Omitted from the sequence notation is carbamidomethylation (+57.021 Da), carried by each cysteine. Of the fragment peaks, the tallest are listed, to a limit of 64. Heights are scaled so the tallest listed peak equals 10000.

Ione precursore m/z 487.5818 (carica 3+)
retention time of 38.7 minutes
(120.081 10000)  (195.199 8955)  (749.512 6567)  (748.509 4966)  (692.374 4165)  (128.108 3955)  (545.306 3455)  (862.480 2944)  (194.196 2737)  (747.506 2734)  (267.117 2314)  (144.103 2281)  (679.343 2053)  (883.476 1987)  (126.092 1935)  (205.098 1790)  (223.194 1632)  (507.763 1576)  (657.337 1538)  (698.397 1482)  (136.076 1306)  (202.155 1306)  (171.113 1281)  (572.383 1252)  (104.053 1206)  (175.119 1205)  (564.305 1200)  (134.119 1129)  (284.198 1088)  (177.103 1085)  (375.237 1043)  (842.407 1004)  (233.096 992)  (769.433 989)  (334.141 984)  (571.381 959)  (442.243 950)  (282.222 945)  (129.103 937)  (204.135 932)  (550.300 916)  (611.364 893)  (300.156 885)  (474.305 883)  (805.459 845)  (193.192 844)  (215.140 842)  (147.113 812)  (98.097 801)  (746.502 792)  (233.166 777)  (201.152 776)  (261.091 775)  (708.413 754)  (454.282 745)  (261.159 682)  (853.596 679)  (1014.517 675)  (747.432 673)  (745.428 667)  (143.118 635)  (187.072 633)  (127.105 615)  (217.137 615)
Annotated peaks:
104.053,imm(M)
120.081,imm(F)
175.119,y1
177.103,a2
205.098,b2
300.156,internal-GEL
334.141,b3
375.237,y3
442.243,y8^2
474.305,y4
507.763,y9^2
564.305,y10^2
611.364,y5
657.337,y12^2
698.397,y6
769.433,y7
883.476,y8
1014.517,y9
Sequence: FGELMNASHVSLR
Match confidence: almost certain, 99%
PTMs: none | Molecular formula: C63H101N19O19S | Calculated mass: 1459.7242 Da | Mass error: -0.4 ppm | Explained intensity: 28% | Residues the ladder does not order: S11-L12

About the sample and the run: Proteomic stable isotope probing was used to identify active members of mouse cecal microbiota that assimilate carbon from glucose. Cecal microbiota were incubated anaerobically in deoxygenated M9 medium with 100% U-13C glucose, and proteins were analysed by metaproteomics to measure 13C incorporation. The sample: organism: mouse cecal microbiota; treatment: 100% U-13C glucose labelling; medium: deoxygenated M9 medium with 0.3 g/L sodium thioglycolate; setting: anaerobic incubation. The protein sample was treated with trypsin for digestion. MS instrument: Orbitrap Fusion Lumos | fragmentation: HCD.